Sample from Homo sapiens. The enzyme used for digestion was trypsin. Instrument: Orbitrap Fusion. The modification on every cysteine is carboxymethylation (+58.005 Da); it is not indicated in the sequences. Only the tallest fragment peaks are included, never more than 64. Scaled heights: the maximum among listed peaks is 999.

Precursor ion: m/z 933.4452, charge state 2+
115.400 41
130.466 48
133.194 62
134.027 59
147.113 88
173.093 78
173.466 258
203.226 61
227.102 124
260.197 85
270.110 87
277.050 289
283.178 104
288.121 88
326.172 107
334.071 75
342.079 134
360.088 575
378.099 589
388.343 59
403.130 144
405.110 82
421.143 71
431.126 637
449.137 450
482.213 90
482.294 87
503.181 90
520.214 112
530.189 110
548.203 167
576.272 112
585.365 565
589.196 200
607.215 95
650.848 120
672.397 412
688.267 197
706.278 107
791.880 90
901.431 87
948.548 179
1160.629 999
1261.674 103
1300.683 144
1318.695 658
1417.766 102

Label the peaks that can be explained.
147.113  y1 +K
260.197  y2 +L
585.365  y5 +PEV
672.397  y6 +S
948.548  y8 +YI
1160.629  y10 +PD
1261.674  y11 +T
1318.695  y12 +G
1417.766  y13 +V
277.050  b2 +CD
378.099  b3 +T
449.137  b4 +A
548.203  b5 +V
706.278  b7 +GT
1300.683  y12-H2O
650.848  y12-H2O++
360.088  b3-H2O
431.126  b4-H2O
530.189  b5-H2O
688.267  b7-H2O
134.027  a1
421.143  a4
520.214  a5
173.093  TA internal
227.102  PE internal
270.110  DTA-H2O internal
288.121  DTA internal
326.172  PEV internal
576.272  PDYIS internal

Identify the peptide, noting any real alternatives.
CDTAVGTPDYISPEVLK (99%)

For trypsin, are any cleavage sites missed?
No missed sites.

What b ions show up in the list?
b2, b3, b4, b5 and b7.